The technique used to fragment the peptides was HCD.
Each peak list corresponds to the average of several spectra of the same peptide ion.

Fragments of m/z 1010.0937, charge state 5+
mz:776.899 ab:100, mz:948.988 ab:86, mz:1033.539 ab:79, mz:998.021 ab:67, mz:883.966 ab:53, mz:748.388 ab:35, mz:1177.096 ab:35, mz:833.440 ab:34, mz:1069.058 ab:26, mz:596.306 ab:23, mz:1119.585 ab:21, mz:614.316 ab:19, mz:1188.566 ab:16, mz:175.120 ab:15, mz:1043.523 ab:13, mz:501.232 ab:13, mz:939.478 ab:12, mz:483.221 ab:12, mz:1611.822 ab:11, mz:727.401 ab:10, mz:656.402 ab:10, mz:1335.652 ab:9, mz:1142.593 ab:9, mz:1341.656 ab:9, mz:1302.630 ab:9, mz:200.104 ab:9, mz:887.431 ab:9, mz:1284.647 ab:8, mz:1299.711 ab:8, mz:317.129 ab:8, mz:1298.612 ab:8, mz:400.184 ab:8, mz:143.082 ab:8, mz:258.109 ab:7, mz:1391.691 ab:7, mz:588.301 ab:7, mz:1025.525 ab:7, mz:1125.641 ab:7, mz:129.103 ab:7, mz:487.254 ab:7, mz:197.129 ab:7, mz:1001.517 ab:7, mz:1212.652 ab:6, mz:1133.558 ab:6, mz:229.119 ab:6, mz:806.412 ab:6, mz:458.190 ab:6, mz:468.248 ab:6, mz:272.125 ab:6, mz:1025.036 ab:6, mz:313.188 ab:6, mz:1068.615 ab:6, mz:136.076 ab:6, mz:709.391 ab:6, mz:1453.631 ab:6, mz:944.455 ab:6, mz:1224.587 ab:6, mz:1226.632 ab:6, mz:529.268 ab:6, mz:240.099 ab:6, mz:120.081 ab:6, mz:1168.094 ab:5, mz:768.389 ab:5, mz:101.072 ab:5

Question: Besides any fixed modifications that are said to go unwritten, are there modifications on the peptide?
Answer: Yes. Present: carbamidomethylation on C8 and carbamidomethylation on C18.

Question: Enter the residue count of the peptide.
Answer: The peptide has 46 residues.

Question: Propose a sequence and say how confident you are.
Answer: AAEQTILC[Carbamidomethyl]GVVSMGNPHC[Carbamidomethyl]VIQVDDVDTAAVETLGPVLESHERFPER
Reliability: confident, 99%

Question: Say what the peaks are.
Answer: imm Q at 101.072 | imm F at 120.081 | b2 at 143.082 | y1 at 175.120 | internal-PV at 197.129 | internal-VE at 229.119 | internal-EQ-18 at 240.099 | internal-EQ at 258.109 | b3 at 272.125 | internal-C[Carbamidomethyl]GV at 317.129 | b4 at 400.184 | internal-QVDD at 458.190 | b5-18 at 483.221 | b5 at 501.232 | y8^2 at 529.268 | b6-18 at 596.306 | b6 at 614.316 | b7-18 at 709.391 | b7 at 727.401 | y12^2 at 748.388 | y13-17^2 at 768.389 | y13^2 at 776.899 | y15^2 at 883.966 | b8 at 887.431 | y16-18^2 at 939.478 | b9 at 944.455 | y17^2 at 998.021 | y18-17^2 at 1025.036 | y18-17^2+i at 1025.525 | y18^2 at 1033.539 | b10 at 1043.523 | y19^2 at 1069.058 | y20^2 at 1119.585 | b11 at 1142.593 | y21-18^2 at 1168.094 | y21^2 at 1177.096 | y22^2 at 1226.632 | y24^2 at 1341.656

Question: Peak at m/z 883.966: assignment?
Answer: Ion y15^2 is the peak at m/z 883.966: the last 15 residues (TLGPVLESHERFPER), charge 2+.

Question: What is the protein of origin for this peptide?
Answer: Diaminopimelate epimerase (dapF, P0A6K1), residues 143 to 188.